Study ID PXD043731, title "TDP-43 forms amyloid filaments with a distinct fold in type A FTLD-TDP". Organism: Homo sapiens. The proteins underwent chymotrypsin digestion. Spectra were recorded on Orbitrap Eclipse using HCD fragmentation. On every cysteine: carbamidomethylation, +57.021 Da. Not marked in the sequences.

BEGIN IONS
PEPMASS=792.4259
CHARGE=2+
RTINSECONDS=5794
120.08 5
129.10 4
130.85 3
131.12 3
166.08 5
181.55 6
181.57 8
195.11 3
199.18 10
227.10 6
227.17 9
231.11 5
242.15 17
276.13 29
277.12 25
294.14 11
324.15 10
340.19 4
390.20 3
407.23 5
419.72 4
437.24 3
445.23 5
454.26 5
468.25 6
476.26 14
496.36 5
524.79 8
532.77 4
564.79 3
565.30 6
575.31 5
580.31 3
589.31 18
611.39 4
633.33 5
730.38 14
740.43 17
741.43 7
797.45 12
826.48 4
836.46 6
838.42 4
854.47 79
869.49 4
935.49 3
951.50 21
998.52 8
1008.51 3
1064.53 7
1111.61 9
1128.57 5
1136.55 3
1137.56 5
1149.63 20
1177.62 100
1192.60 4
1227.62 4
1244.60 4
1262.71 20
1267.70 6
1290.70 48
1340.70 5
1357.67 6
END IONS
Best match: LLIRDEGGPPELQF
Match probability: 0.99
Other possibilities: none found
Calculated mass: 1582.8355 Da
Precursor mass error: +1.1 ppm
Bonds covered: 12 of 13
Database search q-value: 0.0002
Taxon: Homo sapiens
Residues whose order the peaks leave open: none
Marked peaks:
y1 +F	166.08
y2 +Q	294.14
y3 +L	407.23
y5 +PE	633.33
y6 +P	730.38
y11	1244.60
y12 +I	1357.67
b2 +LL	227.17
b4 +IR	496.36
b5 +D	611.39
b6 +E	740.43
b7 +G	797.45
b8 +G	854.47
b9^2+ +P	476.26
b10^2+ +P	524.79
b11 +E	1177.62
b11^2+	589.31
b12 +L	1290.70
y2-18	276.13
y2-17	277.12
y3-17	390.20
b8-18	836.46
b11-18^2+	580.31
a2	199.18
a11	1149.63
a12	1262.71
internal PP	195.11
internal PE	227.10
internal LQ	242.15
internal PPE	324.15
internal PEL	340.19
internal PPEL	437.24
internal PELQ	468.25
internal PPELQ	565.30
Imm-F	120.08